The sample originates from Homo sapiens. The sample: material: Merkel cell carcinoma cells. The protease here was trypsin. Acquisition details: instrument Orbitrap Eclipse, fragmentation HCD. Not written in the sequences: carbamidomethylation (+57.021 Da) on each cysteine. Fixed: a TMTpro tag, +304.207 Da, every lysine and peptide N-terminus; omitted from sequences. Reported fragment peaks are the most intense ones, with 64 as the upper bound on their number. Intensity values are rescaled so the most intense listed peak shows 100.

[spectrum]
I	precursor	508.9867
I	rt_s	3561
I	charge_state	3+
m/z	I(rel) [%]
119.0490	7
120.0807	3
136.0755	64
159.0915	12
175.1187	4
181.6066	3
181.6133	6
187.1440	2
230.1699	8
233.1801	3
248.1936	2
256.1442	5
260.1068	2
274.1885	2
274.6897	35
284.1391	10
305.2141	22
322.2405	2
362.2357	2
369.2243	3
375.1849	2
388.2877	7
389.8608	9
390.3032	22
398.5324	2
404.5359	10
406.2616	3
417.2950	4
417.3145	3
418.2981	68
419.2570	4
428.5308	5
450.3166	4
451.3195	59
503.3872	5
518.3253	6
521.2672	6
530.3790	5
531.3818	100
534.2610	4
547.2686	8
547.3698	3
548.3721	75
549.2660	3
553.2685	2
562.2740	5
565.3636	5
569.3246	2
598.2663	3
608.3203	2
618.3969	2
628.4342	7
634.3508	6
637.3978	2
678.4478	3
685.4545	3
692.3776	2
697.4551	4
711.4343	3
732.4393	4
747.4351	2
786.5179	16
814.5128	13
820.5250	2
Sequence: ILPWYPK, probability 95%
Chemical formula: C64[13C]14H119N11[15N]4O15; Cleavages seen: 6 of 6; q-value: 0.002; Organism: Homo sapiens; Measured neutral mass: 1523.938 Da; Order not shown by the fragments: none
Explained peaks: 451.3195 y1+, 548.3721 y2+, 274.6897 y2++, 711.4343 y3+, 418.2981 b1+, 531.3818 b2+, 628.4342 b3+, 814.5128 b4+, 390.3032 a1+, 503.3872 a2+, 786.5179 a4+, 256.1442 internal PW-CO, 284.1391 internal PW, 136.0755 immonium Y, 159.0915 immonium W, 305.2141 cleaved tag